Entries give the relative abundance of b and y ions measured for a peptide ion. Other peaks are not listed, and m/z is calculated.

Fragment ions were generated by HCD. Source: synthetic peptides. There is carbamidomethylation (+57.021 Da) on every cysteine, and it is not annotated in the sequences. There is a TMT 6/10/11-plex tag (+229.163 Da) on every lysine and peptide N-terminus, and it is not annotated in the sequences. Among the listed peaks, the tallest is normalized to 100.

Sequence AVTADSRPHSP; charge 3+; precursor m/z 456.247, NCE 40
116.07 | 100 = y1+
203.10 | 35 = y2+
301.21 | 55 = b1+
340.16 | 4 = y3+
340.68 | 1 = y6++
400.28 | 55 = b2+
465.76 | 26 = b7++
501.32 | 35 = b3+
514.29 | 19 = b8++
572.36 | 14 = b4+
582.82 | 12 = b9++
626.34 | 3 = b10++
680.35 | 7 = y6+
687.39 | 64 = b5+
774.42 | 6 = b6+
795.37 | 3 = y7+
1027.57 | 1 = b8+

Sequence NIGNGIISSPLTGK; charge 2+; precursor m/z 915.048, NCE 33
344.21 | 83 = b1+
376.28 | 26 = y1+
433.30 | 49 = y2+
457.30 | 60 = b2+
514.32 | 26 = b3+
516.32 | 1 = y8++
534.34 | 46 = y3+
628.36 | 32 = b4+
647.43 | 4 = y4+
685.38 | 36 = b5+
744.48 | 100 = y5+
798.47 | 70 = b6+
831.51 | 40 = y6+
911.55 | 54 = b7+
918.55 | 78 = y7+
998.58 | 24 = b8+
1031.63 | 47 = y8+
1085.62 | 25 = b9+
1144.71 | 8 = y9+
1201.74 | 16 = y10+
1295.75 | 7 = b11+
1315.78 | 7 = y11+
1372.80 | 25 = y12+
1396.80 | 7 = b12+
1453.82 | 2 = b13+
1485.88 | 8 = y13+

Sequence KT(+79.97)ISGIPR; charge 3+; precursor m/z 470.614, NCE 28
175.12 | 24 = y1+
272.17 | 17 = y2+
294.22 | 28 = b1++
384.72 | 100 = b2++
441.27 | 39 = b3++
442.28 | 22 = y4+
484.78 | 10 = b4++
529.31 | 73 = y5+
569.84 | 50 = b6++
642.39 | 95 = y6+

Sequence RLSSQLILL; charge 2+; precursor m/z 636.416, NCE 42
132.10 | 3 = y1+
245.19 | 11 = y2+
337.21 | 6 = b4++
401.24 | 100 = b5++
457.78 | 57 = b6++
514.33 | 15 = b7++
570.87 | 1 = b8++
673.42 | 3 = b4+
773.48 | 8 = y7+
801.48 | 25 = b5+
886.56 | 27 = y8+
914.56 | 18 = b6+
1027.65 | 4 = b7+

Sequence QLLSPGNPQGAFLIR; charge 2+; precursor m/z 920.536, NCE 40
175.12 | 30 = y1+
288.20 | 5 = y2+
358.23 | 100 = b1+
401.29 | 4 = y3+
471.31 | 58 = b2+
548.36 | 4 = y4+
584.40 | 32 = b3+
619.39 | 3 = y5+
671.43 | 26 = b4+
676.41 | 6 = y6+
804.47 | 2 = y7+
825.50 | 5 = b6+
901.53 | 16 = y8+
939.55 | 16 = b7+
1015.57 | 2 = y9+
1072.59 | 4 = y10+
1169.64 | 22 = y11+
1256.67 | 12 = y12+
1369.76 | 8 = y13+
1482.84 | 6 = y14+
1665.95 | 1 = b14+

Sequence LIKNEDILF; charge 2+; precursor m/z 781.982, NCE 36
279.17 | 1 = y2+
343.25 | 5 = b1+
456.34 | 3 = b2+
464.32 | 2 = b4++
528.84 | 4 = b5++
586.36 | 100 = b6++
642.90 | 17 = b7++
699.44 | 8 = b8++
1171.71 | 2 = b6+
1220.71 | 1 = y8+

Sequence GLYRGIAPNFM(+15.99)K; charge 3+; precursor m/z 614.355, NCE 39
287.19 | 21 = b1+
335.69 | 4 = y3++
360.22 | 35 = b4++
376.28 | 100 = y1+
388.73 | 24 = b5++
392.71 | 4 = y4++
400.28 | 39 = b2+
441.24 | 14 = y5++
445.28 | 28 = b6++
480.80 | 54 = b7++
523.31 | 13 = y2+
529.32 | 16 = b8++
563.34 | 38 = b3+
586.34 | 81 = b9++
659.88 | 27 = b10++
670.38 | 6 = y3+
719.44 | 8 = b4+
733.39 | 8 = b11++
776.46 | 7 = b5+
784.42 | 4 = y4+
881.48 | 9 = y5+
889.55 | 14 = b6+
960.58 | 24 = b7+
1171.68 | 9 = b9+
1318.75 | 5 = b10+
1465.78 | 8 = b11+